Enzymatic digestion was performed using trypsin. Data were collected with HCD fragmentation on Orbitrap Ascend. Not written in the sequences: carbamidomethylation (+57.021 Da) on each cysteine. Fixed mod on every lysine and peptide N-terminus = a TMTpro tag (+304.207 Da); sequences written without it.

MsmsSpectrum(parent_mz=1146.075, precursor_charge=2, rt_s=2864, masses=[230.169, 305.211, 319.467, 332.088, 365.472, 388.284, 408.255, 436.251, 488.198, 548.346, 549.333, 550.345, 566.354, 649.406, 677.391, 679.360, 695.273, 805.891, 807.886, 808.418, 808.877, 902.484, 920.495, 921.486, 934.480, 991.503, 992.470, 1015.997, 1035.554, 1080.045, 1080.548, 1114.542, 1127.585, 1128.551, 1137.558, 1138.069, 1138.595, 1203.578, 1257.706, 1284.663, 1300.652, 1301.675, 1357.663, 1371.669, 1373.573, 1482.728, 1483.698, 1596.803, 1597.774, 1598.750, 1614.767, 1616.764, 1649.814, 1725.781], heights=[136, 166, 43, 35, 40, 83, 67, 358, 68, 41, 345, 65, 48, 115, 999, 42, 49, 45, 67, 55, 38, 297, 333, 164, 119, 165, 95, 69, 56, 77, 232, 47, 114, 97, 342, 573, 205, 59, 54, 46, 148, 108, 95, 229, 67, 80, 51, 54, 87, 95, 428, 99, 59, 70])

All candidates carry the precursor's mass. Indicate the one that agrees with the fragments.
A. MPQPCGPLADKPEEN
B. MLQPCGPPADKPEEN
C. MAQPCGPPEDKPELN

Result: B, MLQPCGPPADKPEEN.

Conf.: near certain, 99%
Peak annotations: 677.391 b3 | 1138.069 p-NH3^2+i | 1614.767 y12 | 436.251 b1 | 549.333 b2 | 1137.558 p-NH3^2 | 920.495 y5 | 902.484 b11^2 | 1371.669 b10 | 305.211 whole tag | 991.503 b6 | 1300.652 y9 | 934.480 b5 | 649.406 a3 | 1357.663 y10 | 1597.774 y12-NH3 | 1080.045 b14^2 | 1725.781 y13-NH3 | 488.198 y4 | 408.255 a1 | 807.886 y12^2 | 679.360 y10^2